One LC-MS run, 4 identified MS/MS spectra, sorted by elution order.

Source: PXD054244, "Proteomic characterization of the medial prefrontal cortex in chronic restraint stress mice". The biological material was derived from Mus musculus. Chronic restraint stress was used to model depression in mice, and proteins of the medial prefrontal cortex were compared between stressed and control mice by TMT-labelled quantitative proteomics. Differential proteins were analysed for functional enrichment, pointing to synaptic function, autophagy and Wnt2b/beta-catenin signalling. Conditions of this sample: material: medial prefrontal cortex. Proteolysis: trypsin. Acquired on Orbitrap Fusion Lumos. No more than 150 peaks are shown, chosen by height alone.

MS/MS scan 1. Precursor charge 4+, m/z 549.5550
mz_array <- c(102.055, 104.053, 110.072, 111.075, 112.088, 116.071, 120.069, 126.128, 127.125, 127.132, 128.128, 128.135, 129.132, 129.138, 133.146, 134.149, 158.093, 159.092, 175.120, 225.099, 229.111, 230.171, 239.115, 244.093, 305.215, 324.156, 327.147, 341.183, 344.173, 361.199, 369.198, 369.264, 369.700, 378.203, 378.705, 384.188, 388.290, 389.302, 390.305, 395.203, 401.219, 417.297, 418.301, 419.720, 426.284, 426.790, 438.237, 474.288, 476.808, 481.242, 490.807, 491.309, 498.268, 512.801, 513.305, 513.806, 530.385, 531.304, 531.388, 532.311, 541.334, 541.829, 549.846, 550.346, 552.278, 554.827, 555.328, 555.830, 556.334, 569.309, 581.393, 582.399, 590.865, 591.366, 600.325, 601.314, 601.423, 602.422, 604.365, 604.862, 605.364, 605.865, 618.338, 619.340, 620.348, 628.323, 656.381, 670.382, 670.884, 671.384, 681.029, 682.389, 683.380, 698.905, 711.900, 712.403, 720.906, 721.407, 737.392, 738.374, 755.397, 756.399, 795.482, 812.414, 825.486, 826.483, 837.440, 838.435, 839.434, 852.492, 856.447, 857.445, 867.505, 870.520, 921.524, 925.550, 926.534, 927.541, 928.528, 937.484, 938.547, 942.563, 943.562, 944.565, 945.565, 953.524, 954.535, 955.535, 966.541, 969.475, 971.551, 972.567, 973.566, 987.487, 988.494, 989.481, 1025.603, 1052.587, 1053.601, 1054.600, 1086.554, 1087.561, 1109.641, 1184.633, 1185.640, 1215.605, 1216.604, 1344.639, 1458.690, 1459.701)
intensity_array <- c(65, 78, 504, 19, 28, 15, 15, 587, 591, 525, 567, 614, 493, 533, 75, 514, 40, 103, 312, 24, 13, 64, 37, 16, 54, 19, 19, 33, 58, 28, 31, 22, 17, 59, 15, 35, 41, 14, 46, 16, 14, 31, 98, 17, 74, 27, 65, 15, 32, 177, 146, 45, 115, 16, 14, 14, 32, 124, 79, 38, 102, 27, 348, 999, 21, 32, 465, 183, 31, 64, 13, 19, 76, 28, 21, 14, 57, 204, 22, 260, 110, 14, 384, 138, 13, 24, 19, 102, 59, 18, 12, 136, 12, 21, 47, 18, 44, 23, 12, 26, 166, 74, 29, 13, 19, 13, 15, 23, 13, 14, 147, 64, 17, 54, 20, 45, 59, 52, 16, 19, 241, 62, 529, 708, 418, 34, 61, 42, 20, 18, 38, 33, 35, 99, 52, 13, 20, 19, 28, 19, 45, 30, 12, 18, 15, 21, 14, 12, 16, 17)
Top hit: [TMTpro]-K[TMTpro]NEEVMTHSGLWR, probability 99%
Calculated mass: 2194.1814 Da | Intensity explained: 61% | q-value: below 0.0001 | Measured neutral mass: 2194.191 Da | Residues whose order the peaks leave open: none
Fragment annotation:
102.06 → Imm-E
104.05 → Imm-M
110.07 → Imm-H
111.08 → Imm-H iso1
112.09 → Imm-R-NH3
126.13 → reporter ion
127.13 → reporter ion
127.13 → reporter ion
128.13 → reporter ion
128.14 → reporter ion
129.13 → reporter ion
129.14 → reporter ion
133.15 → reporter ion
134.15 → reporter ion
158.09 → y1-NH3
159.09 → Imm-W
175.12 → y1
225.10 → internal HS
239.12 → internal TH
244.09 → internal NE
305.22 → cleaved tag
344.17 → y2-NH3
361.20 → y2
369.20 → y6-H2O²⁺
369.26 → b1²⁺
369.70 → y6-H2O²⁺ iso1
378.20 → y6²⁺
378.71 → y6²⁺ iso1
395.20 → internal HSGL
419.72 → y7-H2O²⁺
426.28 → b2²⁺
474.29 → y3
490.81 → b3²⁺
491.31 → b3²⁺ iso1
531.30 → y4
532.31 → y4 iso1
555.33 → b4²⁺
555.83 → b4²⁺ iso1
556.33 → b4²⁺ iso2
600.33 → y5-H2O
601.31 → y5-NH3
604.86 → b5²⁺
605.36 → b5²⁺ iso1
605.87 → b5²⁺ iso2
618.34 → y5
619.34 → y5 iso1
620.35 → y5 iso2
670.38 → b6²⁺
670.88 → b6²⁺ iso1
671.38 → b6²⁺ iso2
711.90 → b7-H2O²⁺
712.40 → b7-H2O²⁺ iso1
720.91 → b7²⁺
721.41 → b7²⁺ iso1
737.39 → y6-H2O
738.37 → y6-NH3
755.40 → y6
756.40 → y6 iso1
838.44 → y7-H2O
839.43 → y7-H2O iso1
856.45 → y7
857.45 → y7 iso1
969.48 → y8-H2O
987.49 → y8
988.49 → y8 iso1
1086.55 → y9
1087.56 → y9 iso1
1109.64 → b4
1215.61 → y10
1216.60 → y10 iso1
1344.64 → y11
1458.69 → y12
1459.70 → y12 iso1

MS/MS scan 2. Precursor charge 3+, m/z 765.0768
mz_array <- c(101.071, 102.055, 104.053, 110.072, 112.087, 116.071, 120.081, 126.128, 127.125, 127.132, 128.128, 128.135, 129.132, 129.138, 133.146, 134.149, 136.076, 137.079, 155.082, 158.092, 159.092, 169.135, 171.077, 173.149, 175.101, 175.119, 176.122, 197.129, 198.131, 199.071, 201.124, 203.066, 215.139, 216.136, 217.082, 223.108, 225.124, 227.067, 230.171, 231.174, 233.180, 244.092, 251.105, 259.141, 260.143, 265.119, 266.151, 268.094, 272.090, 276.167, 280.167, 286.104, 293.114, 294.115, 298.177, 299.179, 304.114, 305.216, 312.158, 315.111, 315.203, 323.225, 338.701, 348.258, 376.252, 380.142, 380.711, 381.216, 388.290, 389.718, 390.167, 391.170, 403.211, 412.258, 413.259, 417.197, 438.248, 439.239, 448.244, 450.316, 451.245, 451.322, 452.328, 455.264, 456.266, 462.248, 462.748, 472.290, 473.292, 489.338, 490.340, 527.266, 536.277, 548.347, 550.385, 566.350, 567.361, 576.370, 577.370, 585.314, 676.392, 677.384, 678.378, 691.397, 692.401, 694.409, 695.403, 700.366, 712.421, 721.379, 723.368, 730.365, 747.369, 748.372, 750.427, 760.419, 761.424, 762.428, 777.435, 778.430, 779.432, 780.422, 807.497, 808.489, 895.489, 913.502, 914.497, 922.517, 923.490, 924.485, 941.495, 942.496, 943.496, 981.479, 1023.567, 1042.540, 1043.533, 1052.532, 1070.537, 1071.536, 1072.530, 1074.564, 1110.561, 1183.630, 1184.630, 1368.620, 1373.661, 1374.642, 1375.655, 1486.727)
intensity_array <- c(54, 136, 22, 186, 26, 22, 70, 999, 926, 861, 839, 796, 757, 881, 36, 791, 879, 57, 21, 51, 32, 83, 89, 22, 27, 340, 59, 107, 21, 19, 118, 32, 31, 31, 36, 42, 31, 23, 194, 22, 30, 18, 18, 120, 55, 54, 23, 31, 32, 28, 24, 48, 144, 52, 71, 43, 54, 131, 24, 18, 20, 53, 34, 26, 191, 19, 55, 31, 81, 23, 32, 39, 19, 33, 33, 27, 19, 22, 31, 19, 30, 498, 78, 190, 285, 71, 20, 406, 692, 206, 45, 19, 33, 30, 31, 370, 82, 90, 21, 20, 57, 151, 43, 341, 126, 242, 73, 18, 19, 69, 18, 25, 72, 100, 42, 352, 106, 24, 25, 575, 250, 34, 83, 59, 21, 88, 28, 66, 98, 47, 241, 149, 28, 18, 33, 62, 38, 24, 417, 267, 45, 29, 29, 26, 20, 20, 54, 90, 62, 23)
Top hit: [TMTpro]-ALSDSYELSTDLQDK[TMTpro], probability 99%
Calculated mass: 2292.1982 Da | Intensity explained: 72% | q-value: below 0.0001 | Measured neutral mass: 2292.209 Da | Residues whose order the peaks leave open: none
Fragment annotation:
101.07 → Imm-Q
102.06 → Imm-E
126.13 → reporter ion
127.13 → reporter ion
127.13 → reporter ion
128.13 → reporter ion
128.14 → reporter ion
129.13 → reporter ion
129.14 → reporter ion
133.15 → reporter ion
134.15 → reporter ion
136.08 → Imm-Y
137.08 → Imm-Y iso1
199.07 → internal TD-H2O
201.12 → internal LS
203.07 → internal SD
217.08 → internal TD
223.11 → internal SY-CO
244.09 → internal QD
251.11 → internal SY
265.12 → internal YE-CO
286.10 → internal STD-H2O
293.11 → internal YE
294.12 → internal YE iso1
304.11 → internal STD
305.22 → cleaved tag
338.70 → y3-H2O²⁺
348.26 → a1
376.25 → b1
417.20 → internal LSTD
451.32 → y1
452.33 → y1 iso1
489.34 → b2
490.34 → b2 iso1
566.35 → y2
576.37 → b3
577.37 → b3 iso1
676.39 → y3-H2O
677.38 → y3-NH3
691.40 → b4
692.40 → b4 iso1
694.41 → y3
760.42 → b5-H2O
761.42 → b5-H2O iso1
762.43 → b5-H2O iso2
778.43 → b5
779.43 → b5 iso1
807.50 → y4
913.50 → a6
914.50 → a6 iso1
922.52 → y5
923.49 → b6-H2O
924.49 → b6-H2O iso1
941.50 → b6
942.50 → b6 iso1
943.50 → b6 iso2
1023.57 → y6
1042.54 → a7
1052.53 → b7-H2O
1070.54 → b7
1071.54 → b7 iso1
1183.63 → b8
1184.63 → b8 iso1
1486.73 → b11

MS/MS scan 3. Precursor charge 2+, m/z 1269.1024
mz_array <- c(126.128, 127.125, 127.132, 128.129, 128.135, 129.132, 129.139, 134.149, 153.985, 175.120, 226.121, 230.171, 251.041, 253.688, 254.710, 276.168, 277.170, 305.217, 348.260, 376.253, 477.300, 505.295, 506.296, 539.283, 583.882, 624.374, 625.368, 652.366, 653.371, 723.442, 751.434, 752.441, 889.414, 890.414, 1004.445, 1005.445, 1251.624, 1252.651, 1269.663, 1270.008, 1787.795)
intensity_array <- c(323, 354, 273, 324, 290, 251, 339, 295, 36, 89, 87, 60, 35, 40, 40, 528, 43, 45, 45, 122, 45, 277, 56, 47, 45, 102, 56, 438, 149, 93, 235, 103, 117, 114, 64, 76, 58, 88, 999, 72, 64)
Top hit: [TMTpro]-AEFVPQLEAEDDTSYFDTR, probability 90%
Calculated mass: 2536.1930 Da | Intensity explained: 77% | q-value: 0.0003 | Measured neutral mass: 2536.190 Da | Residues whose order the peaks leave open: P5-D11, T13-D17
Fragment annotation:
126.13 → reporter ion
127.13 → reporter ion
127.13 → reporter ion
128.13 → reporter ion
128.14 → reporter ion
129.13 → reporter ion
129.14 → reporter ion
134.15 → reporter ion
175.12 → y1
226.12 → internal PQ
276.17 → y2
277.17 → y2 iso1
305.22 → cleaved tag
348.26 → a1
376.25 → b1
477.30 → a2
505.30 → b2
506.30 → b2 iso1
539.28 → internal PQLEA
624.37 → a3
652.37 → b3
653.37 → b3 iso1
723.44 → a4
751.43 → b4
752.44 → b4 iso1
889.41 → y7
890.41 → y7 iso1
1004.45 → y8
1005.45 → y8 iso1

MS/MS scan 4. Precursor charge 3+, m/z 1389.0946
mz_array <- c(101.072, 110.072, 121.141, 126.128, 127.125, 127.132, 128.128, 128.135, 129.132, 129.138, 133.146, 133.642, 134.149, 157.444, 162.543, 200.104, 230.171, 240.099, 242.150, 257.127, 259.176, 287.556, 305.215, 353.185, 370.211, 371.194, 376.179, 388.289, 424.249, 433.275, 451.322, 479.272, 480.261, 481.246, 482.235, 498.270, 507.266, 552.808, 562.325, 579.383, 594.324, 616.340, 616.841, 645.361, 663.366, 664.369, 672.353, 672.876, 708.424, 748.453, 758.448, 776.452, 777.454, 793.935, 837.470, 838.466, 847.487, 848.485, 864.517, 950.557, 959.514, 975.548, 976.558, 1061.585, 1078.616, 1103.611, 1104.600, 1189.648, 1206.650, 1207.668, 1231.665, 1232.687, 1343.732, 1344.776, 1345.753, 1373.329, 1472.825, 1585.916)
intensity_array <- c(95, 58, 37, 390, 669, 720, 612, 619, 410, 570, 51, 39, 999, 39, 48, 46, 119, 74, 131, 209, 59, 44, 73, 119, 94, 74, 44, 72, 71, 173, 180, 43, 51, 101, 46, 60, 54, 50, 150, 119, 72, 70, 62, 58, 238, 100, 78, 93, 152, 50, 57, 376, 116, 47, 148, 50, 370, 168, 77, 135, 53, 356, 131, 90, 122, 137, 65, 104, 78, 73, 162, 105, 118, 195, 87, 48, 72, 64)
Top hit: [TMTpro]-QETLAQQQLQLEQIQQLQQQLHQQLEEQK[TMTpro], probability 99%
Calculated mass: 4164.2424 Da | Intensity explained: 82% | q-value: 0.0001 | Measured neutral mass: 4164.262 Da | Residues whose order the peaks leave open: L9-Q10, E12-L21, H22-Q23
Fragment annotation:
101.07 → Imm-Q
110.07 → Imm-H
126.13 → reporter ion
127.13 → reporter ion
127.13 → reporter ion
128.13 → reporter ion
128.14 → reporter ion
129.13 → reporter ion
129.14 → reporter ion
133.15 → reporter ion
134.15 → reporter ion
200.10 → internal AQ
242.15 → internal QL
257.13 → internal QQ
305.22 → cleaved tag
353.19 → internal QLE-H2O
370.21 → internal QQL
371.19 → internal QLE
433.28 → b1
451.32 → y1
498.27 → internal QQQL
562.33 → b2
579.38 → y2
645.36 → b3-H2O
663.37 → b3
664.37 → b3 iso1
708.42 → y3
748.45 → a4
758.45 → b4-H2O
776.45 → b4
777.45 → b4 iso1
837.47 → y4
838.47 → y4 iso1
847.49 → b5
848.49 → b5 iso1
950.56 → y5
975.55 → b6
976.56 → b6 iso1
1061.59 → y6-NH3
1078.62 → y6
1103.61 → b7
1189.65 → y7-NH3
1231.67 → b8
1343.73 → y8
1472.83 → b10
1585.92 → b11